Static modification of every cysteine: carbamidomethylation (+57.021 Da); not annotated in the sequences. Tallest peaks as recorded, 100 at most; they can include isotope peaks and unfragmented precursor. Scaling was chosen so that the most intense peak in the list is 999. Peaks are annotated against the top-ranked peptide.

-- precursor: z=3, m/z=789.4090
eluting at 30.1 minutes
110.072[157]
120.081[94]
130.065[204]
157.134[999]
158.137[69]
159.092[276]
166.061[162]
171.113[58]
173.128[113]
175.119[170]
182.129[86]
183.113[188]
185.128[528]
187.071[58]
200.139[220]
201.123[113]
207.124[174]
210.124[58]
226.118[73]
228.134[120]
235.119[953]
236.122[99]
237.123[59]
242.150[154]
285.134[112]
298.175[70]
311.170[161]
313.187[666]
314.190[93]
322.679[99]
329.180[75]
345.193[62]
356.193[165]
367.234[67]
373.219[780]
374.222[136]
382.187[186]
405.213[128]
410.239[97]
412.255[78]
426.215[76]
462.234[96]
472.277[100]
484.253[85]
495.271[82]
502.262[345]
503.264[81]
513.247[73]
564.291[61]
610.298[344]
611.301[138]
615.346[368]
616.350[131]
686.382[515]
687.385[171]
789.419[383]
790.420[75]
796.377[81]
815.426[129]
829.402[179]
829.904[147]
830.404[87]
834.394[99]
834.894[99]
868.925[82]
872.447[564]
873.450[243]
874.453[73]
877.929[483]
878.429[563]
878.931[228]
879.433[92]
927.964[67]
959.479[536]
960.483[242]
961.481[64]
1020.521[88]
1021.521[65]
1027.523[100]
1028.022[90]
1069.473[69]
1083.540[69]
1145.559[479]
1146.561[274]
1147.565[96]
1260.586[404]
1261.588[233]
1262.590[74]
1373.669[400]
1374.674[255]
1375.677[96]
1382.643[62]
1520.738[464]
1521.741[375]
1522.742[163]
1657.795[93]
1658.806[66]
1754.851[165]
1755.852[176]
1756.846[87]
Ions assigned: 157.134 [a2] | 235.119 [int PH] | 373.219 [y3] | 313.187 [b3] | 872.447 [y8] | 878.429 [y15²⁺ isotope] | 959.479 [y9] | 185.128 [b2] | 686.382 [y6] | 877.929 [y15²⁺] | 1145.559 [y10] | 1520.738 [y13] | 1260.586 [y11] | 1373.669 [y12] | 1521.741 [y13 isotope] | 615.346 [y5] | 502.262 [y4] | 610.298 [int PHFLD] | 159.092 [immonium W] | 1146.561 [y10 isotope] | 1374.674 [y12 isotope] | 873.450 [y8 isotope] | 960.483 [y9 isotope] | 1261.588 [y11 isotope] | 878.931 [y15²⁺ 2nd isotope] | 200.139 [int QV-CO] | 183.113 [int VT-H2O] | 382.187 [int PHF] | 829.402 [y14²⁺] | 1755.852 [y15 isotope] | 207.124 [int PH-CO] | 687.385 [y6 isotope] | 175.119 [y1] | 356.193 [y3-NH3] | 1754.851 [y15] | 1522.742 [y13 2nd isotope] | 311.170 [int QVT-H2O] | 110.072 [immonium H] | 242.150 [int LQ] | 829.904 [y14²⁺ isotope] | 611.301 [int PHFLD isotope] | 374.222 [y3 isotope] | 616.350 [y5 isotope] | 815.426 [y7] | 228.134 [int QV] | 173.128 [int VT-CO] | 201.123 [int VT] | 285.134 [int HF] | 1027.523 [y18²⁺] | 236.122 [int PH isotope] | 1147.565 [y10 2nd isotope] | 1375.677 [y12 2nd isotope] | 120.081 [immonium F] | 1657.795 [y14] | 314.190 [b3 isotope] | 879.433 [y15²⁺ 3rd isotope] | 1028.022 [y18²⁺ isotope] | 1756.846 [y15 2nd isotope] | 830.404 [y14²⁺ 2nd isotope] | 484.253 [y4-H2O] | 495.271 [int PHFL] | 868.925 [y15-H2O²⁺] | 796.377 [int PHFLDW] | 503.264 [y4 isotope] | 412.255 [b4] | 329.180 [int QVT] | 1262.590 [y11 2nd isotope] | 513.247 [int HFLD] | 874.453 [y8 2nd isotope] | 298.175 [int TVP] | 158.137 [a2 isotope] | 1658.806 [y14 isotope] | 961.481 [y9 2nd isotope] | 187.071 [int GE]
Shortlist:
* ALQVTVPHFLDWSGEALQ(+0.98)PTR (99%)
Molecular formula: C108H164N28O32 | Theoretical neutral mass: 2365.2066 Da | Error: -0.6 ppm | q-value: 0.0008 | Protein's organism: Homo sapiens | Observed mass: 2365.205 Da

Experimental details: Organism of origin: Homo sapiens. Sample conditions: material: sputum. Protease for the digest: trypsin. Analysis was carried out on Q Exactive HF.